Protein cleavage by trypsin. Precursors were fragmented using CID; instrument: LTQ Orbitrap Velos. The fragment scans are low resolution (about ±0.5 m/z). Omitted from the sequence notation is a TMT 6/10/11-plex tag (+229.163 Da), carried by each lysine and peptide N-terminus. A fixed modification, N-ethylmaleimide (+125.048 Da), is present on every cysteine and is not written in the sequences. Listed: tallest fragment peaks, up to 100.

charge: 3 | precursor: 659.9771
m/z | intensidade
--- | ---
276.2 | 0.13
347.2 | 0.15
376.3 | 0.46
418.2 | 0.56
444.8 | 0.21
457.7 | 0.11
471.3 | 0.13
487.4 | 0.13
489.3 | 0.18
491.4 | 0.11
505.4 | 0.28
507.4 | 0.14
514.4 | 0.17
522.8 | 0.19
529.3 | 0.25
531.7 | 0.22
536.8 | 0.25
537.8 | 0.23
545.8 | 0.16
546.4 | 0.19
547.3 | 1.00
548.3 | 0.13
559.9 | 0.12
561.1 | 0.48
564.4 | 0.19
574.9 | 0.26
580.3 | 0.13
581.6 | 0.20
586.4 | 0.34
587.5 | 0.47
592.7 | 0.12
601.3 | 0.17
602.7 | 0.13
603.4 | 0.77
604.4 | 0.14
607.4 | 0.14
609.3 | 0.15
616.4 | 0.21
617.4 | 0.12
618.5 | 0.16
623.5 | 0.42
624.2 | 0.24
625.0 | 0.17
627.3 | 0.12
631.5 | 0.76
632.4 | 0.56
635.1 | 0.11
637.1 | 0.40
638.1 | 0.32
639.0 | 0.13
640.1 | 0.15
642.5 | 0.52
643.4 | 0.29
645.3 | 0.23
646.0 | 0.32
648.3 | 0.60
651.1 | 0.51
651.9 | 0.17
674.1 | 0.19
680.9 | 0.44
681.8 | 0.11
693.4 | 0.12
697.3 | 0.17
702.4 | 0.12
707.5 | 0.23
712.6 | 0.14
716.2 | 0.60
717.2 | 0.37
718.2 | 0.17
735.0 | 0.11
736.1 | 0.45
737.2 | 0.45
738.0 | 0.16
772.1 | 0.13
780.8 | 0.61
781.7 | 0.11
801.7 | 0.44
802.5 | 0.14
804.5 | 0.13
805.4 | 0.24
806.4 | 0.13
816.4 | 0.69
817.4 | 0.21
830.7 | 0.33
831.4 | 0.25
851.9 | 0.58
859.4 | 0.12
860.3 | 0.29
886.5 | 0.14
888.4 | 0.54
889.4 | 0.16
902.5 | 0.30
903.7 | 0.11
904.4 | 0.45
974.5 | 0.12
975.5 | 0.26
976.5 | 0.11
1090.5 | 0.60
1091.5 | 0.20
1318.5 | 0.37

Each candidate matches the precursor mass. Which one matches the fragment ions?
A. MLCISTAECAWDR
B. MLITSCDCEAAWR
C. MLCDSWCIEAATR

The answer is C, MLCDSWCIEAATR. The b and y ions that match come to 6 for A, 6 for B and 14 for C.

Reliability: 0.99
Peak annotations: {"276.2": "y2+", "347.2": "y3+", "418.2": "y4+", "444.8": "y7++", "545.8": "b6++", "547.3": "y5+", "548.3": "y5+ iso1", "702.4": "b3+", "716.2": "b8++", "780.8": "b9++", "816.4": "b10++", "851.9": "b11++", "888.4": "y7+", "889.4": "y7+ iso1", "902.5": "b12++", "904.4": "b5+", "1090.5": "b6+", "1091.5": "b6+ iso1", "1318.5": "b7+"}